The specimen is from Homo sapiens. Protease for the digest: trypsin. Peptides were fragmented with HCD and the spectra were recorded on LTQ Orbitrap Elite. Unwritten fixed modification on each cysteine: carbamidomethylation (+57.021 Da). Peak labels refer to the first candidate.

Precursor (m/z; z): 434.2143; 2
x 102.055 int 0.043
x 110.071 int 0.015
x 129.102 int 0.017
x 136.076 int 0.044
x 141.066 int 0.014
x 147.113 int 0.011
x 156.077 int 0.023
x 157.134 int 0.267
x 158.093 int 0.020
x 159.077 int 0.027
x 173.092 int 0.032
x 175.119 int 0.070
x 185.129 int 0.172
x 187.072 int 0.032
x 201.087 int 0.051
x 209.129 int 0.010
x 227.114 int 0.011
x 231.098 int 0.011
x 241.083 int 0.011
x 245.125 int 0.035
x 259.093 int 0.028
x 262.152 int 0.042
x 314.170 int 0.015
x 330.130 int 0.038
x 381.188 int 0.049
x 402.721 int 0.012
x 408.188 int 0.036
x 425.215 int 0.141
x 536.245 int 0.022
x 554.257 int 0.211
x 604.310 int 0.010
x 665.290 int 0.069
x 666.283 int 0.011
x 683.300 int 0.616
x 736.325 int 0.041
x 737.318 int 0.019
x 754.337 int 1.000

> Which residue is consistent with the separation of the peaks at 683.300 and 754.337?
Taking the difference yields 71.037, in agreement with alanine (A), residue mass 71.037.

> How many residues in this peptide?
A total of 7 residues.

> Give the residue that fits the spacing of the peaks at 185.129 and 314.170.
Between the peaks lies a gap of 129.041, matching glutamate (E), for which the residue mass is 129.043.

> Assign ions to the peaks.
ion	m/z
y1 +R	175.119
y2 +S	262.152
y3 +Y	425.215
y4 +E	554.257
y5 +E	683.300
y6 +A	754.337
b2 +IA	185.129
b3 +E	314.170
y1-NH3	158.093
y2-NH3	245.125
y3-NH3	408.188
y4-H2O	536.245
y5-H2O	665.290
y6-H2O	736.325
a2	157.134
int AE-CO	173.092
int AE	201.087
int EE-CO	231.098
int EE-H2O	241.083
int EE	259.093
int AEE	330.130
immonium E	102.055
immonium Y	136.076

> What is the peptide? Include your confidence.
IAEEYSR - 0.99